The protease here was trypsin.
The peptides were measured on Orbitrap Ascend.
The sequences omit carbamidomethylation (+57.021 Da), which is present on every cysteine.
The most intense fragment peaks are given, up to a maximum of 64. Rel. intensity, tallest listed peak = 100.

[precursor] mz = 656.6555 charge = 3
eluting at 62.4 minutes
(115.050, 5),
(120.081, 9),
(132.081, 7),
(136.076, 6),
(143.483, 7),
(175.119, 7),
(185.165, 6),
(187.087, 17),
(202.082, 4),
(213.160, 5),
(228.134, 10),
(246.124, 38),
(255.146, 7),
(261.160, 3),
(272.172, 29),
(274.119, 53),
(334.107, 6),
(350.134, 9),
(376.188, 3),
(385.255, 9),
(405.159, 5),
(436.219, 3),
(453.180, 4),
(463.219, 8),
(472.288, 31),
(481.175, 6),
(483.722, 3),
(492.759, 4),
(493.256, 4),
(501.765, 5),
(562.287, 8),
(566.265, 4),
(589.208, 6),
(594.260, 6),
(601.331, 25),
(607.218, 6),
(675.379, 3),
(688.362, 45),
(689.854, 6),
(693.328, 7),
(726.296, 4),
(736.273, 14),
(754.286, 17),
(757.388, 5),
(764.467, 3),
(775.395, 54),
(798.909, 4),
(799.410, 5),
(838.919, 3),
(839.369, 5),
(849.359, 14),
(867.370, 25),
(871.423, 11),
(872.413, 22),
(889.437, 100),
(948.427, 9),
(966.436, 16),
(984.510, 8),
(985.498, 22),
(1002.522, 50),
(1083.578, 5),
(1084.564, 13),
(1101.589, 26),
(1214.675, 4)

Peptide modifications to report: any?
Negative.

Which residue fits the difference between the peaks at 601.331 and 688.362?
gap=87.031; residue=serine (S); residue mass=87.032

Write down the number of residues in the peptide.
The peptide is 17 residues long.

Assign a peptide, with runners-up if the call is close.
SWMSDFIVLNSSESLPR (confidence 0.99)

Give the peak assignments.
y1 (175.119), y2 (272.172), y3 (385.255), y4 (472.288), y5 (601.331), y6 (688.362), y7 (775.395), y8 (889.437), y9 (1002.522), y9^2 (501.765), y10 (1101.589), y11 (1214.675), b2 (274.119), b3 (405.159), b5 (607.218), b6 (754.286), b7 (867.370), b8 (966.436), y2-17 (255.146), y4-17^2 (228.134), y7-18 (757.388), y8-18 (871.423), y8-17 (872.413), y8-18^2 (436.219), y9-18 (984.510), y9-17 (985.498), y9-18^2 (492.759), y9-17^2 (493.256), y10-18 (1083.578), y10-17 (1084.564), y15-18^2 (838.919), b5-18 (589.208), b6-18 (736.273), b7-18 (849.359), b8-18 (948.427), a2 (246.124), a6 (726.296), internal-IV-28 (185.165), internal-NS (202.082), internal-IV (213.160), internal-FI (261.160), internal-MSD (334.107), internal-SDF (350.134), internal-DFI (376.188), internal-SDFI (463.219), internal-MSDF (481.175), F immonium (120.081)

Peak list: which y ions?
y1, y2, y3, y4, y5, y6, y7, y8, y9, y10 and y11.

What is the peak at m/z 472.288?
Peak m/z 472.288 -> y4: the last 4 residues (SLPR), charge 1+.

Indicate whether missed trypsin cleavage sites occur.
Count: 0.

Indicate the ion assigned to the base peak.
At m/z 889.437: y8, corresponding to the last 8 residues (NSSESLPR), charge 1+.